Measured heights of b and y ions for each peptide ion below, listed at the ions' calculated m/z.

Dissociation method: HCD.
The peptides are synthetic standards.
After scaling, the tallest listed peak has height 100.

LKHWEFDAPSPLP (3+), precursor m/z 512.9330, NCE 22
mass:711.364; ab:100; assignment:b12^2+
mass:116.071; ab:82; assignment:y1
mass:606.296; ab:40; assignment:b10^2+
mass:654.822; ab:30; assignment:b11^2+
mass:712.354; ab:18; assignment:y12^2+
mass:229.155; ab:7; assignment:y2
mass:562.780; ab:3; assignment:b9^2+
mass:1027.500; ab:3; assignment:b8
mass:1211.584; ab:3; assignment:b10
mass:514.253; ab:2; assignment:b8^2+
mass:956.462; ab:1; assignment:b7
mass:694.367; ab:1; assignment:b5
mass:242.186; ab:1; assignment:b2
mass:326.207; ab:1; assignment:y3
mass:1124.552; ab:1; assignment:b9

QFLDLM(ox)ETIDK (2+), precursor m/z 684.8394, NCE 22
mass:980.461; ab:100; assignment:y8
mass:752.349; ab:76; assignment:y6
mass:1093.545; ab:70; assignment:y9
mass:865.434; ab:58; assignment:y7
mass:547.276; ab:56; assignment:y9^2+
mass:276.134; ab:55; assignment:b2
mass:262.140; ab:54; assignment:y2
mass:605.314; ab:40; assignment:y5
mass:476.271; ab:27; assignment:y4
mass:389.218; ab:26; assignment:b3
mass:375.224; ab:22; assignment:y3
mass:147.113; ab:19; assignment:y1
mass:490.734; ab:14; assignment:y8^2+
mass:620.810; ab:8; assignment:y10^2+
mass:433.220; ab:8; assignment:y7^2+
mass:1240.613; ab:7; assignment:y10
mass:504.245; ab:6; assignment:b4
mass:1222.566; ab:4; assignment:b10
mass:617.329; ab:3; assignment:b5
mass:1107.539; ab:2; assignment:b9
mass:764.365; ab:2; assignment:b6
mass:994.455; ab:2; assignment:b8
mass:893.407; ab:2; assignment:b7

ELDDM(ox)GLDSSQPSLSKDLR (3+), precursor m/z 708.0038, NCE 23
mass:751.894; ab:100; assignment:y14^2+
mass:666.841; ab:69; assignment:y12^2+
mass:940.439; ab:55; assignment:y17^2+
mass:458.267; ab:35; assignment:y8^2+
mass:288.203; ab:27; assignment:y2
mass:825.412; ab:25; assignment:y15^2+
mass:609.328; ab:22; assignment:y11^2+
mass:723.383; ab:18; assignment:y13^2+
mass:882.925; ab:16; assignment:y16^2+
mass:915.526; ab:13; assignment:y8
mass:243.134; ab:11; assignment:b2
mass:565.812; ab:9; assignment:y10^2+
mass:917.904; ab:8; assignment:b17^2+
mass:522.296; ab:5; assignment:y9^2+
mass:620.223; ab:4; assignment:b5
mass:473.188; ab:3; assignment:b4
mass:618.357; ab:3; assignment:y5
mass:309.682; ab:3; assignment:y5^2+
mass:905.356; ab:2; assignment:b8
mass:790.329; ab:2; assignment:b7
mass:677.245; ab:1; assignment:b6
mass:366.224; ab:1; assignment:y6^2+
mass:358.161; ab:1; assignment:b3
mass:731.441; ab:1; assignment:y6
mass:996.981; ab:1; assignment:y18^2+
mass:1217.648; ab:1; assignment:y11
mass:403.230; ab:1; assignment:y3
mass:175.119; ab:1; assignment:y1
mass:409.740; ab:1; assignment:y7^2+

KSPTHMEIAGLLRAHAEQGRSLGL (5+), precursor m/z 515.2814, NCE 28
mass:132.102; ab:100; assignment:y1
mass:189.123; ab:66; assignment:y2
mass:730.421; ab:47; assignment:y7
mass:602.362; ab:30; assignment:y6
mass:631.022; ab:26; assignment:y18^3+
mass:789.447; ab:22; assignment:y15^2+
mass:548.300; ab:20; assignment:b15^3+
mass:674.702; ab:19; assignment:y19^3+
mass:588.008; ab:18; assignment:y17^3+
mass:614.993; ab:15; assignment:b17^3+
mass:276.150; ab:13; assignment:b5^2+
mass:365.714; ab:13; assignment:y7^2+
mass:753.417; ab:12; assignment:b14^2+
mass:551.294; ab:11; assignment:b5
mass:498.253; ab:11; assignment:b9^2+
mass:824.966; ab:11; assignment:y16^2+
mass:216.134; ab:9; assignment:b2

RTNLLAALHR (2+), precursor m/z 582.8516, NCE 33
mass:175.119; ab:100; assignment:y1
mass:990.584; ab:47; assignment:b9
mass:853.525; ab:31; assignment:b8
mass:1008.595; ab:21; assignment:y9
mass:567.336; ab:11; assignment:y5
mass:680.420; ab:10; assignment:y6
mass:740.441; ab:9; assignment:b7
mass:496.299; ab:9; assignment:y4
mass:504.801; ab:8; assignment:y9^2+
mass:907.547; ab:8; assignment:y8
mass:495.796; ab:7; assignment:b9^2+
mass:669.404; ab:5; assignment:b6
mass:312.178; ab:5; assignment:y2
mass:793.504; ab:5; assignment:y7
mass:485.283; ab:4; assignment:b4
mass:372.199; ab:3; assignment:b3

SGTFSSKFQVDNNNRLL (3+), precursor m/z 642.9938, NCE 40
mass:743.416; ab:100; assignment:y6
mass:858.443; ab:82; assignment:y7
mass:957.511; ab:50; assignment:y8
mass:1085.570; ab:44; assignment:y9
mass:132.102; ab:44; assignment:y1
mass:1232.638; ab:43; assignment:y10
mass:246.108; ab:42; assignment:b3
mass:145.061; ab:32; assignment:b2
mass:629.373; ab:31; assignment:y5
mass:515.330; ab:24; assignment:y4
mass:841.436; ab:23; assignment:y14^2+
mass:245.186; ab:14; assignment:y2
mass:842.404; ab:11; assignment:b8
mass:401.287; ab:8; assignment:y3

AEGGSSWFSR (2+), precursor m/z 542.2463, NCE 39
mass:883.406; ab:100; assignment:y8
mass:201.087; ab:34; assignment:b2
mass:409.219; ab:27; assignment:y3
mass:175.119; ab:22; assignment:y1
mass:595.299; ab:21; assignment:y4
mass:682.331; ab:20; assignment:y5
mass:826.384; ab:16; assignment:y7
mass:262.151; ab:15; assignment:y2
mass:769.363; ab:13; assignment:y6
mass:1012.448; ab:4; assignment:y9
mass:258.108; ab:3; assignment:b3
mass:315.130; ab:2; assignment:b4

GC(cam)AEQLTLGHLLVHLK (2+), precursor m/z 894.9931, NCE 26
mass:916.573; ab:100; assignment:y8
mass:1130.704; ab:99; assignment:y10
mass:821.940; ab:75; assignment:b15^2+
mass:765.398; ab:72; assignment:b14^2+
mass:397.256; ab:69; assignment:y3
mass:1392.730; ab:64; assignment:b13
mass:1029.657; ab:61; assignment:y9
mass:1243.788; ab:37; assignment:y11
mass:609.408; ab:31; assignment:y5
mass:1180.578; ab:30; assignment:b11
mass:686.427; ab:28; assignment:y12^2+
mass:859.551; ab:28; assignment:y7
mass:260.197; ab:25; assignment:y2
mass:750.948; ab:25; assignment:y13^2+
mass:496.324; ab:23; assignment:y4
mass:1293.662; ab:22; assignment:b12
mass:659.282; ab:22; assignment:b6
mass:1529.789; ab:19; assignment:b14
mass:1067.494; ab:16; assignment:b10
mass:873.413; ab:15; assignment:b8
mass:786.467; ab:14; assignment:y14^2+

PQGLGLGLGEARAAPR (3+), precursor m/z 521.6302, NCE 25
mass:669.386; ab:100; assignment:y14^2+
mass:584.333; ab:31; assignment:y12^2+
mass:226.119; ab:30; assignment:b2
mass:733.415; ab:24; assignment:y15^2+
mass:499.281; ab:17; assignment:y10^2+
mass:640.875; ab:10; assignment:y13^2+
mass:321.196; ab:9; assignment:y6^2+
mass:396.224; ab:7; assignment:b4
mass:283.140; ab:6; assignment:b3
mass:555.823; ab:5; assignment:y11^2+
mass:641.384; ab:4; assignment:y6
mass:414.228; ab:3; assignment:y8^2+
mass:175.119; ab:2; assignment:y1
mass:623.351; ab:1; assignment:b7
mass:566.330; ab:1; assignment:b6
mass:343.209; ab:1; assignment:y3
mass:470.770; ab:1; assignment:y9^2+
mass:272.172; ab:1; assignment:y2
mass:453.246; ab:1; assignment:b5

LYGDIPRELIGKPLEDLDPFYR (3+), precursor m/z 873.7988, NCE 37
mass:582.303; ab:100; assignment:y4
mass:1264.621; ab:14; assignment:y10
mass:1355.768; ab:12; assignment:b12
mass:175.119; ab:11; assignment:y1
mass:1054.484; ab:10; assignment:y8
mass:1029.555; ab:9; assignment:y17^2+
mass:810.414; ab:7; assignment:y6
mass:1167.568; ab:7; assignment:y9
mass:277.155; ab:6; assignment:b2
mass:1057.568; ab:5; assignment:b9
mass:449.203; ab:5; assignment:b4
mass:925.441; ab:5; assignment:y7
mass:944.484; ab:5; assignment:b8
mass:1170.652; ab:4; assignment:b10
mass:1227.673; ab:3; assignment:b11
mass:697.330; ab:3; assignment:y5
mass:1086.097; ab:3; assignment:y18^2+
mass:338.182; ab:3; assignment:y2
mass:1253.652; ab:2; assignment:y21^2+
mass:726.914; ab:2; assignment:b13^2+
mass:1449.737; ab:2; assignment:y12

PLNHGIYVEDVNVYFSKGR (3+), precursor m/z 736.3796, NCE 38
mass:757.399; ab:100; assignment:y6
mass:594.336; ab:58; assignment:y5
mass:970.510; ab:46; assignment:y8
mass:795.415; ab:43; assignment:b7
mass:632.352; ab:42; assignment:b6
mass:447.267; ab:33; assignment:y4
mass:569.780; ab:32; assignment:b10^2+
mass:1138.553; ab:31; assignment:b10
mass:856.468; ab:30; assignment:y7
mass:519.267; ab:24; assignment:b5
mass:894.483; ab:18; assignment:b8
mass:398.211; ab:17; assignment:b7^2+
mass:175.119; ab:13; assignment:y1
mass:325.187; ab:11; assignment:b3
mass:232.140; ab:11; assignment:y2
mass:462.246; ab:10; assignment:b4
mass:360.235; ab:9; assignment:y3
mass:1184.606; ab:9; assignment:y10
mass:1069.579; ab:8; assignment:y9
mass:1023.526; ab:8; assignment:b9
mass:1313.648; ab:8; assignment:y11
mass:211.144; ab:7; assignment:b2
mass:1237.621; ab:7; assignment:b11
mass:379.203; ab:6; assignment:y6^2+
mass:316.679; ab:6; assignment:b6^2+
mass:447.745; ab:6; assignment:b8^2+
mass:512.267; ab:6; assignment:b9^2+
mass:1351.664; ab:6; assignment:b12
mass:260.137; ab:3; assignment:b5^2+
mass:535.293; ab:3; assignment:y9^2+
mass:297.672; ab:3; assignment:y5^2+
mass:485.759; ab:1; assignment:y8^2+
mass:224.137; ab:1; assignment:y4^2+
mass:231.627; ab:1; assignment:b4^2+

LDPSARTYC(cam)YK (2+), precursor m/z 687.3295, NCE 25
mass:573.274; ab:100; assignment:y9^2+
mass:630.788; ab:3; assignment:y10^2+
mass:1145.541; ab:3; assignment:y9
mass:147.113; ab:2; assignment:y1
mass:1227.546; ab:1; assignment:b10
mass:1064.483; ab:1; assignment:b9
mass:310.176; ab:1; assignment:y2
mass:229.118; ab:1; assignment:b2
mass:470.207; ab:1; assignment:y3
mass:1048.488; ab:1; assignment:y8
mass:532.745; ab:1; assignment:b9^2+
mass:640.341; ab:1; assignment:b6
mass:614.277; ab:1; assignment:b10^2+

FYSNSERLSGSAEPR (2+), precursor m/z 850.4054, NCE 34
mass:272.172; ab:100; assignment:y2
mass:1428.639; ab:33; assignment:b13
mass:175.119; ab:18; assignment:y1
mass:703.337; ab:10; assignment:y7
mass:816.421; ab:9; assignment:y8
mass:486.765; ab:8; assignment:y9^2+
mass:311.139; ab:8; assignment:b2
mass:616.305; ab:5; assignment:y6
mass:1299.596; ab:4; assignment:b12
mass:398.171; ab:4; assignment:b3
mass:1084.506; ab:3; assignment:b9
mass:559.283; ab:2; assignment:y5
mass:884.390; ab:2; assignment:b7
mass:1228.559; ab:2; assignment:b11
mass:594.802; ab:2; assignment:y11^2+

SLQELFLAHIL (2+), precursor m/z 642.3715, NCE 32
mass:201.123; ab:100; assignment:b2
mass:382.245; ab:89; assignment:y3
mass:713.434; ab:82; assignment:y6
mass:566.366; ab:74; assignment:y5
mass:955.561; ab:70; assignment:y8
mass:826.519; ab:61; assignment:y7
mass:245.186; ab:58; assignment:y2
mass:453.282; ab:57; assignment:y4
mass:458.225; ab:55; assignment:b4
mass:1083.620; ab:40; assignment:y9
mass:329.182; ab:37; assignment:b3
mass:132.102; ab:20; assignment:y1